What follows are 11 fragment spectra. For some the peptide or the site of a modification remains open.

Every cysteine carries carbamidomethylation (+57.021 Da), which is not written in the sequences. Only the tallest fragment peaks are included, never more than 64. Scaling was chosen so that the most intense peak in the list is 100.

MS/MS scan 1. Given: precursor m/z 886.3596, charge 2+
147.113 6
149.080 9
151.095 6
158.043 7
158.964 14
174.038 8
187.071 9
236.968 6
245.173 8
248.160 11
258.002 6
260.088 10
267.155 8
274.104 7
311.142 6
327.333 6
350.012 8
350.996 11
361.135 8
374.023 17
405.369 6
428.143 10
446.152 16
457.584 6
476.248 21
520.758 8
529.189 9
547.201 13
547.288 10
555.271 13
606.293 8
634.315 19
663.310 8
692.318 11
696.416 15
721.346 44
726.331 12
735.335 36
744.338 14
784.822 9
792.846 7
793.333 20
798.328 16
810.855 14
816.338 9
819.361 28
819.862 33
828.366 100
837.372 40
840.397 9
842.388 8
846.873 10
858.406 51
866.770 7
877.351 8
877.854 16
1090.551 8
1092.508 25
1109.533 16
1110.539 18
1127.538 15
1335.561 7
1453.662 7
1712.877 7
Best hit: ADSGDTSS[Phospho]IHSSANNTK (prob. 80%); alternatively ADSGDTS[Phospho]SIHSSANNTK (prob. 15%)
Measured neutral mass: 1770.705 Da
Fragment annotation under the best match: y8 (858.406); y7 (721.346); p-H3PO4 2+ (837.372); y4 (476.248); y15 2+ (793.333); y6 (634.315); p-NH3 2+ (877.854); b5 (446.152); y11-H3PO4 (1127.538); y15-H3PO4 2+ (744.338); b6 (547.201); y2 (248.160); internal DSG (260.088); y5 (547.288); b5-H2O (428.143); b6-H2O (529.189); y8-H2O (840.397); b2 (187.071); b9-H3PO4 (816.338); y15-NH3 2+ (784.822); internal SGDT (361.135); p-H2O 2+ (877.351); y10-H3PO4 2+ (520.758); b3 (274.104); y1 (147.113)

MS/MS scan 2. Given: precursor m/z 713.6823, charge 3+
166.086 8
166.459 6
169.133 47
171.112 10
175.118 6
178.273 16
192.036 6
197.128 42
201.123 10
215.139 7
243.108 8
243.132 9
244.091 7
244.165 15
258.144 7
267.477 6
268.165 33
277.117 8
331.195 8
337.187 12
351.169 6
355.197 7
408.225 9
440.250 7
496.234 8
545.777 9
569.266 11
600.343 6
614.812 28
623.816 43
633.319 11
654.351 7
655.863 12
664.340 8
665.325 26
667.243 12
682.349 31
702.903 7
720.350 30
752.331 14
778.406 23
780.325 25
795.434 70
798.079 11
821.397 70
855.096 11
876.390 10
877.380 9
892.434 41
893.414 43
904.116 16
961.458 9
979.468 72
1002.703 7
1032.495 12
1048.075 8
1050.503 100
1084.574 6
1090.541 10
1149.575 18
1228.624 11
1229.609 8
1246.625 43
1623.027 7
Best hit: NQSS[Phospho]LGLIPVASATSNTSSPK (prob. 55%); alternatively NQS[Phospho]SLGLIPVASATSNTSSPK (prob. 45%)
Measured neutral mass: 2138.025 Da
Fragment annotation under the best match: y11 (1050.503); y10 (979.468); b8-H3PO4 (795.434); y8 (821.397); internal PV-CO (169.133); b8 (893.414); y13 (1246.625); y13 2+ (623.816); internal PV (197.128); y9 (892.434); internal PVA (268.165); b7-H3PO4 (682.349); y7 (720.350); y13-H2O 2+ (614.812); b7 (780.325); y12 (1149.575); y2 (244.165); a7 (752.331); y11-H2O (1032.495); b6 (667.243); y13-H2O (1228.624); y6 (633.319); b6-H3PO4 (569.266); internal LG (171.112); b8-NH3 (876.390); y10-H2O (961.458); b8-NH3 isotope (877.380); y3 (331.195); y13-H2O isotope (1229.609); b2 (243.108); internal PVAS (355.197); internal VAS (258.144)

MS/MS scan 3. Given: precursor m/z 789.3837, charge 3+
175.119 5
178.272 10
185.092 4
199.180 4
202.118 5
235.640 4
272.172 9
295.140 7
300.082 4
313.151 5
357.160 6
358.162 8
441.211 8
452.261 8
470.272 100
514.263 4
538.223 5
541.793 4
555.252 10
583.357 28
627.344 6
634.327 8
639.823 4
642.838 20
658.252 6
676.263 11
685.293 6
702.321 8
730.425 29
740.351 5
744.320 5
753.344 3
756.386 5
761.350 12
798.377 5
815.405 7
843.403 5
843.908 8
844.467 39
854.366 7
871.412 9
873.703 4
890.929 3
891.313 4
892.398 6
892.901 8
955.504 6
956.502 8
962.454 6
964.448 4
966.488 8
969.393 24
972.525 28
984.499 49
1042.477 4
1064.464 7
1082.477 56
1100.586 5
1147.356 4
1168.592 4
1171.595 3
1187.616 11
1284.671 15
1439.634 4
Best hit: KTSQS[Phospho]LEDLPSQQNFIPTPR (prob. 50%); alternatively KTS[Phospho]QSLEDLPSQQNFIPTPR (prob. 25%); alternatively KT[Phospho]SQSLEDLPSQQNFIPTPR (prob. 20%)
Measured neutral mass: 2365.129 Da
Fragment annotation under the best match: y4 (470.272); b9 (1082.477); b9-H3PO4 (984.499); y7 (844.467); y6 (730.425); y5 (583.357); y8 (972.525); b8 (969.393); y11 2+ (642.838); y11 (1284.671); y10 (1187.616); internal PSQQN (555.252); b8-H3PO4 (871.412); y2 (272.172); y4-H2O (452.261); b15-H3PO4 2+ isotope (843.908); internal PSQQ (441.211); internal PSQQNF (702.321); y11-NH3 2+ (634.327); b15 2+ isotope (892.901); internal LED (358.162); b9-H2O (1064.464); internal PSQ-H2O (295.140); b7 (854.366); y8-NH3 (955.504); b6-H3PO4 (627.344); b15 2+ (892.398); internal PSQ (313.151); b15-H3PO4 2+ (843.403); y1 (175.119); b7-H3PO4 (756.386); y9 (1100.586); y4 2+ (235.640); b11-H3PO4 (1168.592); b5-H3PO4 (514.263); internal PS (185.092); y9-H2O 2+ (541.793)

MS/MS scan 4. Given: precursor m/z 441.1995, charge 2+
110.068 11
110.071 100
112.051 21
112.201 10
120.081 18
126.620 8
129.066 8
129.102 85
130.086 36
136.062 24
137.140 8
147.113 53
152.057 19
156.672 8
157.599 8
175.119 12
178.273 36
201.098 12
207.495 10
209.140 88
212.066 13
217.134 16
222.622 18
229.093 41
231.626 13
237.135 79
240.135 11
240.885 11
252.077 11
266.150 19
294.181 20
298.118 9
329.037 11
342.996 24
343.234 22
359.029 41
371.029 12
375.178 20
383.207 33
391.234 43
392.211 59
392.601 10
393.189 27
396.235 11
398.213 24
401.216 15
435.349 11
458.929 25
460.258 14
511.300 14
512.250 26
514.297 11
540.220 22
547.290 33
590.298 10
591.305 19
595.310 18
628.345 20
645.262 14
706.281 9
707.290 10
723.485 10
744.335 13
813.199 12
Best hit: HVSS[Phospho]PFK (prob. 90%); alternatively HVS[Phospho]SPFK (prob. 10%)
Monoisotopic mass: 880.3844 Da | Measured neutral mass: 880.384 Da | Stretches of unproven order: S3-S4
Fragment annotation under the best match: imm H (110.071); a2 (209.140); y1-H2O (129.102); b2 (237.135); p-H3PO4 2+ (392.211); y1 (147.113); y3 (391.234); y1-NH3 (130.086); y5-H3PO4 (547.290); b4-H3PO4 (393.189); y4-H2O (540.220); y2 (294.181); imm F (120.081); y4-H3PO4 (460.258); y5 (645.262); y6 (744.335)

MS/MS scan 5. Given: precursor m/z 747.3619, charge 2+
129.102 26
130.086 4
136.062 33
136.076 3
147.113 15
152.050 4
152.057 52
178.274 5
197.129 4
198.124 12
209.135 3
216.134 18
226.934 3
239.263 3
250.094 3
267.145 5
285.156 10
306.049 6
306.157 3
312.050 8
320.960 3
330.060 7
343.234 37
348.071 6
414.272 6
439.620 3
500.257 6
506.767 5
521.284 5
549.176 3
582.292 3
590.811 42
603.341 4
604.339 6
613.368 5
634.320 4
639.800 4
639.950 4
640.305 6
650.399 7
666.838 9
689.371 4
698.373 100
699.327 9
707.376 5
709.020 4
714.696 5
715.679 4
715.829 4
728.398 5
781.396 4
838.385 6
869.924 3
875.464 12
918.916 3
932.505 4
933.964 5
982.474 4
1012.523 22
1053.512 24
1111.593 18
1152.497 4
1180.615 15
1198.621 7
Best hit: SKS[Phospho]VHFDQAAPVK (prob. 90%); alternatively S[Phospho]KSVHFDQAAPVK (prob. 5%)
Monoisotopic mass: 1492.7075 Da | Measured neutral mass: 1492.709 Da | Stretches of unproven order: S1-K2, Q8-A9, P11-V12
Fragment annotation under the best match: p-H3PO4 2+ (698.373); y11-H3PO4 2+ (590.811); y3 (343.234); y1-H2O (129.102); b10-H3PO4 (1053.512); y9 (1012.523); b2 (216.134); y10 (1111.593); y11-H3PO4 (1180.615); y1 (147.113); y8 (875.464); b2-H2O (198.124); b3-H3PO4 (285.156); y4 (414.272); y11 2+ isotope (640.305); b5-H3PO4 (521.284); y7 (728.398); y9 2+ (506.767); y6 (613.368); y11 2+ (639.800); b9-H3PO4 (982.474); internal PV (197.129); y1-NH3 (130.086)

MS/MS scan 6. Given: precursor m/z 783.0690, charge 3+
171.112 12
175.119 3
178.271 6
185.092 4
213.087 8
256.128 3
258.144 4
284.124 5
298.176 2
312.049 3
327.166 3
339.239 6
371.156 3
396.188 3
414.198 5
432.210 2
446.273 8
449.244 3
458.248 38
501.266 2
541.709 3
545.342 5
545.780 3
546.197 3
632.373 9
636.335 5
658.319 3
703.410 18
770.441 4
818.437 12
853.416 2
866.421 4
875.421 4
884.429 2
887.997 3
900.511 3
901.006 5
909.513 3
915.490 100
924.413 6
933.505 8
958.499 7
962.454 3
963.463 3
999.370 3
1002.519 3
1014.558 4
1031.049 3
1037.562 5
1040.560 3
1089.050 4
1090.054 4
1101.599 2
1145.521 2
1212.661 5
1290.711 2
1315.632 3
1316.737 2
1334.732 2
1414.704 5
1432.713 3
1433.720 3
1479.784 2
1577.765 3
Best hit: VASSSPLKPTS[Phospho]PTVPDASVASLR (prob. 90%); alternatively VASSSPLKPT[Phospho]SPTVPDASVASLR (prob. 10%)
Monoisotopic mass: 2346.1832 Da | Measured neutral mass: 2346.185 Da | Stretches of unproven order: V1-A2, P6-K8, P9-S11, P12-T13, A20-L22
Fragment annotation under the best match: y9 (915.490); y9 2+ (458.248); y7 (703.410); b2 (171.112); y8 (818.437); y6 (632.373); y4 (446.273); internal PD (213.087); y18 2+ (958.499); internal PLK (339.239); y5 (545.342); b11-H3PO4 (1037.562); internal PDA (284.124); y12 (1212.661); b14-H2O (1414.704); b5-H2O (414.198); y10 (1014.558); b8 (770.441); internal SP (185.092); y21 2+ (1089.050); b3 (258.144); b13-H2O (1315.632); y15 (1577.765); b4-H2O (327.166); y9-H2O 2+ (449.244); b13-H2O 2+ (658.319); y18-H3PO4 2+ (909.513); b14 isotope (1433.720); b14 (1432.713); y1 (175.119); internal PDAS (371.156); b14-H3PO4 (1334.732); y15-H3PO4 (1479.784); b5 (432.210); internal SPL (298.176)

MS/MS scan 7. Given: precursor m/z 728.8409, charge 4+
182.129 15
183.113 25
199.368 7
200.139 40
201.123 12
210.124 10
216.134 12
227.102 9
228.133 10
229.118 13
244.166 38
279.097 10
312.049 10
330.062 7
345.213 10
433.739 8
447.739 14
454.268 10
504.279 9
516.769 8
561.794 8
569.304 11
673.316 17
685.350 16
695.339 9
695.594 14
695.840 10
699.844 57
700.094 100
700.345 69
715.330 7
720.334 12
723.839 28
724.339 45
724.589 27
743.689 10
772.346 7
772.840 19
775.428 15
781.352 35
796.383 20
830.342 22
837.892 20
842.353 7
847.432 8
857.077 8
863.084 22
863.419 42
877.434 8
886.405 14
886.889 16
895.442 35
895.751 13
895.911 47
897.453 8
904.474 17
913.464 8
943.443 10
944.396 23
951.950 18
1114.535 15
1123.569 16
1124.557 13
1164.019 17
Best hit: QVGSSKPEVIDLDTES[Phospho]DQESTNKTPK (prob. 85%); alternatively QVGSSKPEVIDLDT[Phospho]ESDQESTNKTPK (prob. 10%)
Monoisotopic mass: 2911.3336 Da | Measured neutral mass: 2911.334 Da | Stretches of unproven order: Q1-V2, G3-I10, T14-D17, S20-K23, P25-K26
Fragment annotation under the best match: p-H2O 4+ (724.339); a2 (200.139); y2 (244.166); b9-NH3 (895.442); y14-H3PO4 2+ (781.352); y13-H3PO4 2+ (723.839); p-NH3 4+ (724.589); y16 2+ (944.396); y14 2+ (830.342); y15-H3PO4 2+ (837.892); b8-NH3 (796.383); y13 2+ (772.840); y17-H3PO4 2+ (951.950); y8 (904.474); y12-H3PO4 2+ (673.316); b11-NH3 (1123.569); y15 2+ (886.889); y7 (775.428); b21-H3PO4 2+ (1114.535); b9-H2O 2+ (447.739); b11-NH3 isotope (1124.557); y24 3+ (895.751); internal EV (229.118); internal EV-CO (201.123); internal SK (216.134); b6-H2O (569.304); y3 (345.213); b2-H2O (210.124); internal KPEV (454.268); b2 (228.133); internal PE (227.102); b10-H2O 2+ (504.279); y9 2+ (516.769); b11-H2O 2+ (561.794)

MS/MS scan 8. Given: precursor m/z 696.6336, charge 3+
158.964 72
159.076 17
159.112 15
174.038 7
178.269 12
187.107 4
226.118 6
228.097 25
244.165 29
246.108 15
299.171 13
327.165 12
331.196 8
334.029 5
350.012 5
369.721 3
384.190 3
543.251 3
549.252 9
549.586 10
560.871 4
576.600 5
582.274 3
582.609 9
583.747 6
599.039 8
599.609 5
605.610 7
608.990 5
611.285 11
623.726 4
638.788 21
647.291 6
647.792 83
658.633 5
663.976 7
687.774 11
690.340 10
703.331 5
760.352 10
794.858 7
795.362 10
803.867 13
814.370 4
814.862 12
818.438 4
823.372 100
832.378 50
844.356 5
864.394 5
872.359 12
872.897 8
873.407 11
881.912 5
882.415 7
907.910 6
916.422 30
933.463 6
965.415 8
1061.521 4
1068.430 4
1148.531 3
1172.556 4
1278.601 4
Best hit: SASVGS[Phospho]NQSEQDKGSSQSPK (prob. 80%); alternatively SAS[Phospho]VGSNQSEQDKGSSQSPK (prob. 10%); alternatively SASVGSNQS[Phospho]EQDKGSSQSPK (prob. 5%)
Measured neutral mass: 2086.879 Da
Fragment annotation under the best match: y16-H3PO4 2+ (823.372); y2 (244.165); b3-H2O (228.097); b2 (159.076); b3 (246.108); y16 2+ (872.359); b4-H2O (327.165); y14 2+ (760.352); y7 (690.340); y15-H3PO4 2+ isotope (795.362); y3 (331.196); y18 2+ (965.415); p-H3PO4 3+ (663.976); y15-H3PO4 2+ (794.858); y9 (933.463); y13 2+ (703.331); y11-H2O (1172.556); y10 (1061.521); y8 (818.438); b5-H2O (384.190)

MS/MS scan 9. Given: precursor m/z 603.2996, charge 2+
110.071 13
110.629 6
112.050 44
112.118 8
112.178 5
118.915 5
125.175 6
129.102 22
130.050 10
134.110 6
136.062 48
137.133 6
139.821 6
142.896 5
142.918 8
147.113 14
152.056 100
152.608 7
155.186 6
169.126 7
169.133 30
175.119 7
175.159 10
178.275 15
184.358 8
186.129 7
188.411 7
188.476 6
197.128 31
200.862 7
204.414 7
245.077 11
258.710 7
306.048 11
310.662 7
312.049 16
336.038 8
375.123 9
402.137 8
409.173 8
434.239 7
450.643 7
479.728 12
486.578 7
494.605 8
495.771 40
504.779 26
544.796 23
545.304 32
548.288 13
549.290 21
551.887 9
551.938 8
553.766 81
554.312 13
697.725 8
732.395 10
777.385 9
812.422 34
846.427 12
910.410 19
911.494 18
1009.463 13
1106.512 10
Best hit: no peptide assigned
Measured neutral mass: 1204.585 Da

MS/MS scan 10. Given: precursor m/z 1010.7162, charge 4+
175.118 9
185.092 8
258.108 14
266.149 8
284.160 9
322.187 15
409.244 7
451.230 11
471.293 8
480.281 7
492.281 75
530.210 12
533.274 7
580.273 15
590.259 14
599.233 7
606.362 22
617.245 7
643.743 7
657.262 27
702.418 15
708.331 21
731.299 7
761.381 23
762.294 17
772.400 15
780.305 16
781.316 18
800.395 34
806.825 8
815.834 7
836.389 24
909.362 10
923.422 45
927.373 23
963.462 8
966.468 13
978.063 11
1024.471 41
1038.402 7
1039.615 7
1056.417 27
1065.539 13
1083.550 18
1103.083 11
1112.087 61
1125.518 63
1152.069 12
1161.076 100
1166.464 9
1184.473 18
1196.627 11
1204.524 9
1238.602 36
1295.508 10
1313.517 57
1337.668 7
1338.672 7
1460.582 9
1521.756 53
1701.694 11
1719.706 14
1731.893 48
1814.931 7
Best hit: SPEDTSYFEQEFTSAPPTLT[Phospho]PLPSVLTTSQQEEFR (prob. 85%); alternatively SPEDTSYFEQEFTSAPPT[Phospho]LTPLPSVLTTSQQEEFR (prob. 15%)
Monoisotopic mass: 4038.8300 Da | Measured neutral mass: 4038.836 Da | Stretches of unproven order: S1-P2, E3-T5, T13-A15, P16-T20, P21-L22, P23-S24
Fragment annotation under the best match: y20 2+ (1161.076); y9 (1125.518); y20-H3PO4 2+ (1112.087); b11 (1313.517); y13 (1521.756); y15 (1731.893); y7 (923.422); y8 (1024.471); y10 (1238.602); b9 (1056.417); y6 (836.389); b8 (927.373); y13 2+ (761.381); y5 (708.331); b10 (1184.473); b7-H2O (762.294); b7 (780.305); y4 (580.273); y2 (322.187); b15 (1719.706); internal PPTLT[Phospho] (590.259); internal EQ (258.108); b5 (530.210); y20-H2O 2+ (1152.069); y3 (451.230); b15-H2O (1701.694); b8-H2O (909.362); b11-H2O (1295.508); b12 (1460.582); internal PSV (284.160); y1 (175.118); b10-H2O (1166.464); b2 (185.092); internal APP (266.149); y11 isotope (1338.672); y11 (1337.668); internal PPTL (409.244); b6-H2O (599.233); y16-H3PO4 (1814.931); b6 (617.245); b9-H2O (1038.402)

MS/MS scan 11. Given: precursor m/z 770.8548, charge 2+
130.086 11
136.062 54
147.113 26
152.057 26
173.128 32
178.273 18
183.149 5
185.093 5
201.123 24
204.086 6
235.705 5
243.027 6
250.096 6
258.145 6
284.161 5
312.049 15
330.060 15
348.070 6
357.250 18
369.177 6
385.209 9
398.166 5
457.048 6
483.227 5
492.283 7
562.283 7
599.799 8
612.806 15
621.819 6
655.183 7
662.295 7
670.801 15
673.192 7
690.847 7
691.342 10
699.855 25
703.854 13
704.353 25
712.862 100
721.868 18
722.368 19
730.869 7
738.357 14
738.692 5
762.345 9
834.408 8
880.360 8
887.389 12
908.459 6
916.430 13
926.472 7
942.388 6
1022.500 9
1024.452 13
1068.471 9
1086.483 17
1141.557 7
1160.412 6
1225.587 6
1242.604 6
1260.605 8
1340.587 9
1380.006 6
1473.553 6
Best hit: SLTTNHDFTS[Phospho]PLK (prob. 90%); alternatively SLTTNHDFT[Phospho]SPLK (prob. 5%)
Monoisotopic mass: 1539.6970 Da | Measured neutral mass: 1539.695 Da | Stretches of unproven order: S1-L2, T3-N5, D7-S10, P11-L12
Fragment annotation under the best match: a2 (173.128); y1 (147.113); b2 (201.123); p-H3PO4 2+ isotope (722.368); p-H3PO4 2+ (721.868); y3 (357.250); b10-H3PO4 (1086.483); y11 2+ (670.801); y8 (1024.452); y7 (887.389); y1-NH3 (130.086); b4-H2O (385.209); y11 (1340.587); p-NH3 2+ (762.345); y10-H3PO4 (1141.557); y8-H3PO4 (926.472); y11-H3PO4 (1242.604); b3-H2O (284.161)

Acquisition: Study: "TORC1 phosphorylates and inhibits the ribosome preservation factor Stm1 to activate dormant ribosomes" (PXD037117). Organisms in this study: Saccharomyces cerevisiae and Homo sapiens. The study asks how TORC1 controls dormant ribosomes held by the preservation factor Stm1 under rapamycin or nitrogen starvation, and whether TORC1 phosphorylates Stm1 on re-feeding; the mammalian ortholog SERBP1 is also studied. Instrument: Orbitrap Fusion Lumos.